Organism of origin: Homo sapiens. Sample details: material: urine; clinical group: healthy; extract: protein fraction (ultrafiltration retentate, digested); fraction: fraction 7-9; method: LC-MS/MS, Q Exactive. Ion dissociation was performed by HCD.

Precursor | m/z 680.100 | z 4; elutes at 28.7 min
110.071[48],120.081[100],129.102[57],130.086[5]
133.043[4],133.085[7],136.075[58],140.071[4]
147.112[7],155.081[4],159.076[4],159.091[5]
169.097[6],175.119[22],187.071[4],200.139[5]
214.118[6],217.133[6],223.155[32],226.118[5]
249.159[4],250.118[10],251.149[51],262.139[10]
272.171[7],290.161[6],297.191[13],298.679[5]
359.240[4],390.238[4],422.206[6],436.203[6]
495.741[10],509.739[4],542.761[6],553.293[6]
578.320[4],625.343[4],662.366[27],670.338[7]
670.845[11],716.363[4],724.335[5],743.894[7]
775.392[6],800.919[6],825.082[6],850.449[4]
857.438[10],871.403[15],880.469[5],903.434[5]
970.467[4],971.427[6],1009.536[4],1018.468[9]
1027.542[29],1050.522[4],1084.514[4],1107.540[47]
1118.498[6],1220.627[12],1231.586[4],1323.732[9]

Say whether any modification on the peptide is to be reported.
Nope.

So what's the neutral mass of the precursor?
The calculation (m/z − 1.00728) × 4 returns 2716.371 Da.

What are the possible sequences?
FPSRPDNGFVNYPAKPTLYYKDK
Assignment confidence: 0.99

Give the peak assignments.
ion	m/z
imm(F)	120.081
y1-H2O+	129.102
y1-NH3+	130.086
imm(Y)	136.075
y1+	147.112
internal PA	169.097
internal AK	200.139
internal VN	214.118
a2+	217.133
y2+	262.139
internal PAK	297.191
y3+	390.238
b8++	436.203
b9++	509.739
y4+	553.293
y9++	578.320
y11++	662.366
y5+	716.363
y12++	743.894
y13++	800.919
y21+++	825.082
y14++	850.449
y22+++	857.438
b8+	871.403
y17++	1009.536
b9+	1018.468
y8+	1027.542
b11+	1231.586
y11+	1323.732

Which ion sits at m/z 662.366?
m/z 662.366 represents y11++, namely the last 11 residues (PAKPTLYYKDK), charge 2+.

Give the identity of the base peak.
At m/z 120.081: imm(F), corresponding to the immonium ion of phenylalanine.

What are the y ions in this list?
y1, y2, y3, y4, y5, y8, y9, y11, y12, y13, y14, y17, y21 and y22.

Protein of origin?
Beta-2-glycoprotein 1 (APOH, P02749), residues 207 to 229.